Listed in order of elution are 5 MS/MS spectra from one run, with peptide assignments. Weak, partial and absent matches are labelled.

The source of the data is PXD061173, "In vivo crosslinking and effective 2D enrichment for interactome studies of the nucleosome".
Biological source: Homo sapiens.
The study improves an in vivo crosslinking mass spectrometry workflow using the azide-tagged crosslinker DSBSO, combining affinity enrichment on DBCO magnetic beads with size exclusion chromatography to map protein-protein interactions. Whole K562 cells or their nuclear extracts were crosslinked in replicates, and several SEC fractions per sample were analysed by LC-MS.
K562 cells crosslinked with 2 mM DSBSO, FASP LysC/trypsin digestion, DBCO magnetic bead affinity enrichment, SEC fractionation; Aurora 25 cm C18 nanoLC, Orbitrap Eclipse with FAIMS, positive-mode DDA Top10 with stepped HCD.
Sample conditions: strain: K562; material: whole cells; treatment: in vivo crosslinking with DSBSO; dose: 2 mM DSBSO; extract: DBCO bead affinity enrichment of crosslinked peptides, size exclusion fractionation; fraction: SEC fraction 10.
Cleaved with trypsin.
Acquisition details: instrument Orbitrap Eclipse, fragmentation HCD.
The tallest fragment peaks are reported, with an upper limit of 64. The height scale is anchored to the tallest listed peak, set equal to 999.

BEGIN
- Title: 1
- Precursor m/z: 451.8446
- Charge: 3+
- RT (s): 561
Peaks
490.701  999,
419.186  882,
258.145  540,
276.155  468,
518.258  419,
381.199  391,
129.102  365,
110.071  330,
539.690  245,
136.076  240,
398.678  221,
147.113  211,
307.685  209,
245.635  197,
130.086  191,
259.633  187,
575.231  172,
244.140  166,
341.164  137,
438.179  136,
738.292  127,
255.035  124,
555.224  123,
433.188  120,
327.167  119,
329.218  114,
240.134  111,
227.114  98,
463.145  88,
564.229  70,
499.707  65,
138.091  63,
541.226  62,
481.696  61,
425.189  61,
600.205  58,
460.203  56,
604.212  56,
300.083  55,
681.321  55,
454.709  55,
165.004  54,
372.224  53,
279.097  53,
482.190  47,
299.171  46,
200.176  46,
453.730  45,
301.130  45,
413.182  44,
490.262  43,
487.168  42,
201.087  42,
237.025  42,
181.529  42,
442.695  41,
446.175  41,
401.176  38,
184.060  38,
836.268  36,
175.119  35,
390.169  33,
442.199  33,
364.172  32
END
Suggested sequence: SRHHYDS(+79.97)DEK
Conf.: very high, 99%
Mods: phosphorylation on S7 | Molecular formula: C52H77N18O23P | Taxon: Homo sapiens | Neutral mass: 1352.512 Da
Explained peaks:
147.113  y1 +K
276.155  y2 +E
836.268  y6
487.168  y7(2+) +H
244.140  b2 +SR
381.199  b3 +H
518.258  b4 +H
259.633  b4(2+)
681.321  b5 +Y
341.164  b5(2+)
398.678  b6(2+) +D
539.690  b8(2+) +S(+79.97)D
604.212  b9(2+) +E
129.102  y1-H2O
130.086  y1-NH3
258.145  y2-H2O
460.203  y4-H3PO4
575.231  y5-H3PO4
738.292  y6-H3PO4
438.179  y7-H3PO4(2+)
227.114  b2-NH3
364.172  b3-NH3
433.188  b7-H3PO4(2+)
490.701  b8-H3PO4(2+)
555.224  b9-H3PO4(2+)
490.262  a4
419.186  p-H3PO4(3+)
279.097  internal YD
301.130  internal HY
110.071  imm. H
136.076  imm. Y

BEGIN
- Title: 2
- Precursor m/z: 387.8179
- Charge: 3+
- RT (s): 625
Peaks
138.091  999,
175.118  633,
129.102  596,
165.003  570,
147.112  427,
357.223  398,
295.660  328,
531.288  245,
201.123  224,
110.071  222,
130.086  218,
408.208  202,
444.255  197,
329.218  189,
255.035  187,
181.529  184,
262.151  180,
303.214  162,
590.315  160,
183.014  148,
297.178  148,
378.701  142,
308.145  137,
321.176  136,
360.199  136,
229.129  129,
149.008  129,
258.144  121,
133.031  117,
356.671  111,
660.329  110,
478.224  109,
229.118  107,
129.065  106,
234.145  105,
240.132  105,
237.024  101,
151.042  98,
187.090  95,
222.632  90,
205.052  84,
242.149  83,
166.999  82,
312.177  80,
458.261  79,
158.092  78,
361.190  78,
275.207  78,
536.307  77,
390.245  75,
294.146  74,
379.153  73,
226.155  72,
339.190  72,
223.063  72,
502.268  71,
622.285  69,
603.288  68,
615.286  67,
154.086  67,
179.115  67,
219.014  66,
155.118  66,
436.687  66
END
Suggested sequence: EC(+57.02)C(+57.02)PHSTDR
Conf.: high, 85%
Could also be: none of these (very low, 15%)
Mods: carbamidomethylation on C2 and carbamidomethylation on C3 | Molecular formula: C43H68N16O18S2 | Taxon: Homo sapiens | Neutral mass: 1160.432 Da
Explained peaks:
175.118  y1 +R
478.224  y4 +STD
615.286  y5 +H
308.145  y5(2+)
356.671  y6(2+) +P
436.687  y7(2+) +C(+57.02)
158.092  y1-NH3
110.071  imm. H

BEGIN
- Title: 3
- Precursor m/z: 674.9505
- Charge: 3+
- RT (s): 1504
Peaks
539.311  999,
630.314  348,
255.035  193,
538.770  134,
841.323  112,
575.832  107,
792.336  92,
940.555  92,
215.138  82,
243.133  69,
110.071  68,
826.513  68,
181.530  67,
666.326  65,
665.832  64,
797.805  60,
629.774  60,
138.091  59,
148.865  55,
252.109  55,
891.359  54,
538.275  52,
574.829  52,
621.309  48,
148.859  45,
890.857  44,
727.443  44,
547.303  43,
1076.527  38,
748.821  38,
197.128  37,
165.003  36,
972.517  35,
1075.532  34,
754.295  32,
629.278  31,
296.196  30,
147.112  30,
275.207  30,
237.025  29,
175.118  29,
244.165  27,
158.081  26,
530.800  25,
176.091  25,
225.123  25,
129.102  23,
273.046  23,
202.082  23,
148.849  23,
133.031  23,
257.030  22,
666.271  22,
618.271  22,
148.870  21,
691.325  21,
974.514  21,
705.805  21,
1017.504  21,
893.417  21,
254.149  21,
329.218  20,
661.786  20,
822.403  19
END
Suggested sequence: ELVSSSSS(+79.97)GSDSDSEVDKK
Conf.: very low, 30%
Could also be: ELVSSSSSGSDS(+79.97)DSEVDKK (very low, 20%); ELVSSSSSGSDSDS(+79.97)EVDKK (very low, 20%); ELVSSSSSGS(+79.97)DSDSEVDKK (very low, 15%); none of these (very low, 15%)
Taxon: Homo sapiens | Neutral mass: 2021.830 Da
Explained peaks under the best match:
147.112  y1 +K
275.207  y2 +K
754.295  y14(2+)
797.805  y15(2+) +S
841.323  y16(2+) +S
890.857  y17(2+) +V
243.133  b2 +EL
129.102  y1-H2O
618.271  y12-H3PO4(2+)
661.786  y13-H3PO4(2+)
748.821  y15-H3PO4(2+)
792.336  y16-H3PO4(2+)
225.123  b2-H2O
215.138  a2
891.359  y17(2+) 13C

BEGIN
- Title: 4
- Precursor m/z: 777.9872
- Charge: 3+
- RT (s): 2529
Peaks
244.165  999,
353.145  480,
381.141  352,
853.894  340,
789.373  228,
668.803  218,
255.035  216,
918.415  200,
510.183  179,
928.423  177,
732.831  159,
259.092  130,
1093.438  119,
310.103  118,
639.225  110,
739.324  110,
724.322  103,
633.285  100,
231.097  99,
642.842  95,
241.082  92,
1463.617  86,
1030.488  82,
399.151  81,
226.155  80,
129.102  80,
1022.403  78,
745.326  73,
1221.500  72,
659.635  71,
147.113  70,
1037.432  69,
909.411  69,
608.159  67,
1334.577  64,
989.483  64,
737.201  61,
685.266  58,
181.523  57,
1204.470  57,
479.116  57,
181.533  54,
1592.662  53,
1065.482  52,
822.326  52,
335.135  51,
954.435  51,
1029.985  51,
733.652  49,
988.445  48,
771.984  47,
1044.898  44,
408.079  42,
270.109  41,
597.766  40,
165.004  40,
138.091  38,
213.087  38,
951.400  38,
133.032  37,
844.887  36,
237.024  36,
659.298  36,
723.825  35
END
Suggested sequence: EES(+79.97)AEELQAAEHPDEVEDPK
Conf.: very high, 99%
Mods: phosphorylation on S3 | Molecular formula: C93H143N24O44P | Taxon: Homo sapiens | Neutral mass: 2330.940 Da
Explained peaks:
147.113  y1 +K
244.165  y2 +P
928.423  y8
1065.482  y9 +H
597.766  y10(2+) +E
633.285  y11(2+) +A
668.803  y12(2+) +A
732.831  y13(2+) +Q
789.373  y14(2+) +L
853.894  y15(2+) +E
918.415  y16(2+) +E
1037.432  y18(2+) +S(+79.97)A
259.092  b2 +EE
1044.898  b18(2+)
129.102  y1-H2O
226.155  y2-H2O
723.825  y13-H2O(2+)
724.322  y13-NH3(2+)
844.887  y15-H2O(2+)
909.411  y16-H2O(2+)
988.445  y18-H3PO4(2+)
241.082  b2-H2O
408.079  b3-H2O
399.151  b4-H3PO4
479.116  b4-H2O
608.159  b5-H2O
737.201  b6-H2O
231.097  a2
745.326  p-H3PO4(3+)
771.984  p-H2O(3+)
213.087  internal PD
685.266  internal PDEVED

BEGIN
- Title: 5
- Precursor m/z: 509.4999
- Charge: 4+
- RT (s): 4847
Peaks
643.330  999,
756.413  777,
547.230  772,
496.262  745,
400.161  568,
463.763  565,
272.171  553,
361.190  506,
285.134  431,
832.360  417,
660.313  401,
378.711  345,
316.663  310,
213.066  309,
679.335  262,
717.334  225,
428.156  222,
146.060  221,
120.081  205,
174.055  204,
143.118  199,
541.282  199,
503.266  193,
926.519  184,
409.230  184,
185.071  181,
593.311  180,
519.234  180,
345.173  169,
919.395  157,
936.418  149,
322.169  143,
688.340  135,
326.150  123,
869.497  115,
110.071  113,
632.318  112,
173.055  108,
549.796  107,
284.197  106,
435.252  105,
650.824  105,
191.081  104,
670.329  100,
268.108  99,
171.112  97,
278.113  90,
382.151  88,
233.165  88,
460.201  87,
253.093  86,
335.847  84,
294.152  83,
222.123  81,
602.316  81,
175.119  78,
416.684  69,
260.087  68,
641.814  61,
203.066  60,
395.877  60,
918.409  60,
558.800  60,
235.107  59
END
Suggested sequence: FHDFLGDSW(+3.99)GILFSHPR
Conf.: high, 90%
Mods: oxidation to kynurenine on W9 | Molecular formula: C96H131N25O25 | Taxon: Homo sapiens | Neutral mass: 2033.970 Da
Explained peaks:
175.119  y1 +R
272.171  y2 +P
409.230  y3 +H
496.262  y4 +S
643.330  y5 +F
322.169  y5(2+)
756.413  y6 +L
378.711  y6(2+)
869.497  y7 +I
435.252  y7(2+)
926.519  y8 +G
463.763  y8(2+)
558.800  y9(2+) +W(+3.99)
602.316  y10(2+) +S
688.340  y12(2+) +GD
285.134  b2 +FH
400.161  b3 +D
547.230  b4 +F
660.313  b5 +L
717.334  b6 +G
832.360  b7 +D
416.684  b7(2+)
919.395  b8 +S
460.201  b8(2+)
549.796  y9-H2O(2+)
593.311  y10-H2O(2+)
650.824  y11-H2O(2+)
679.335  y12-H2O(2+)
382.151  b3-H2O
519.234  a4
632.318  a5
143.118  internal LG-CO
171.112  internal LG
173.055  internal GD
203.066  internal DS
235.107  internal FS
253.093  internal HD
260.087  internal GDS
278.113  internal SW(+3.99)
284.197  internal GIL
110.071  imm. H
120.081  imm. F